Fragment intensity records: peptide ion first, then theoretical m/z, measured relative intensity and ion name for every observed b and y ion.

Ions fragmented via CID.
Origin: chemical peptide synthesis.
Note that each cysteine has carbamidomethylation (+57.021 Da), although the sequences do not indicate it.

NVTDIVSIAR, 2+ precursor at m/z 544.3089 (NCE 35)
175.119 3 = y1;
214.119 25 = b2;
246.156 7 = y2;
315.166 5 = b3;
359.240 8 = y3;
430.193 8 = b4;
437.753 2 = y8++;
446.272 26 = y4;
487.287 2 = y9++;
642.346 14 = b6;
658.425 10 = y6;
729.378 5 = b7;
773.452 20 = y7;
842.462 2 = b8;
874.499 100 = y8;
913.499 2 = b9

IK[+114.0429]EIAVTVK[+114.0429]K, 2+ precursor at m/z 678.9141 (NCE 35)
356.229 17 = b2;
389.251 22 = y2;
484.792 1 = b8++;
485.272 34 = b3;
488.319 11 = y3;
589.367 56 = y4;
598.356 24 = b4;
605.861 5 = b9++;
622.372 73 = y9++;
669.393 38 = b5;
688.435 23 = y5;
759.472 56 = y6;
768.461 33 = b6;
869.509 10 = b7;
872.556 44 = y7;
968.578 13 = b8;
1001.599 100 = y8;
1210.715 12 = b9

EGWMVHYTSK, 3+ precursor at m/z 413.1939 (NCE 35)
147.113 2 = y1;
187.071 9 = b2;
234.145 5 = y2;
318.161 12 = y5++;
335.193 2 = y3;
367.695 33 = y6++;
370.663 70 = b6++;
433.215 100 = y7++;
498.256 10 = y4;
504.191 2 = b4;
526.255 26 = y8++;
546.234 6 = b9++;
554.766 58 = y9++;
603.260 1 = b5;
635.315 8 = y5;
734.383 3 = y6